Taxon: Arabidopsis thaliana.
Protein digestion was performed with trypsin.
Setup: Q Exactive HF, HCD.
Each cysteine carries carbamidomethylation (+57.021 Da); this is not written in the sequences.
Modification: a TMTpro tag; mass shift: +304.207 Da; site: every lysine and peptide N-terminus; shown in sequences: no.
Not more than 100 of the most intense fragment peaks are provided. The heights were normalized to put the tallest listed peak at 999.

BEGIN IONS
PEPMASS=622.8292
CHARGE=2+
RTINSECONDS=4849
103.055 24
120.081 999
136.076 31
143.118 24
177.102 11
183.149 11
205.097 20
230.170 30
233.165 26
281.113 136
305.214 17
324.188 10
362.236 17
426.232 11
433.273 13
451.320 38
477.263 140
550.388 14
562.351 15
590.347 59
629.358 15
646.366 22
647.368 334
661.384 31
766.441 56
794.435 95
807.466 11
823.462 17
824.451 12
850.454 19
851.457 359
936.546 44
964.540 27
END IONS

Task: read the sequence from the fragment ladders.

Given a precursor m/z of 622.8292 and a charge of 2+, the neutral mass equals 1243.644 Da.

The b series is read from the N-terminus and starts from a proton (1.007):
b1 362.236: +361.229 = G with the terminal +304.21
b2 477.263: +115.027 = D
b3 590.347: +113.084 = L/I
b4 647.368: +57.021 = G
b5 794.435: +147.067 = F
b6 851.457: +57.022 = G
b7 964.540: +113.083 = L/I
The last b ion falls 262.10 short of MH+ minus water, which corresponds to perhaps D + F, or M + M (order unknown)

Reading, N- to C-terminus: GDLGFGL<gap 262.10> (unresolved stretches are given as masses). I and L are not distinguished.

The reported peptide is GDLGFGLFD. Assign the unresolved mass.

The gap of 262.10 is FD, calculated 262.095.
Its calculated mass is 1243.641 Da, and the precursor gives 1243.644.

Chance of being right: 99%
Peaks accounted for: 120.081 immonium F | 177.102 internal GF-CO | 205.097 internal GF | 281.113 y_2 | 305.214 tag ion | 362.236 b_1 | 477.263 b_2 | 562.351 a_3 | 590.347 b_3 | 629.358 b_4-H2O | 647.368 b_4 | 766.441 a_5 | 794.435 b_5 | 823.462 a_6 | 851.457 b_6 | 936.546 a_7 | 964.540 b_7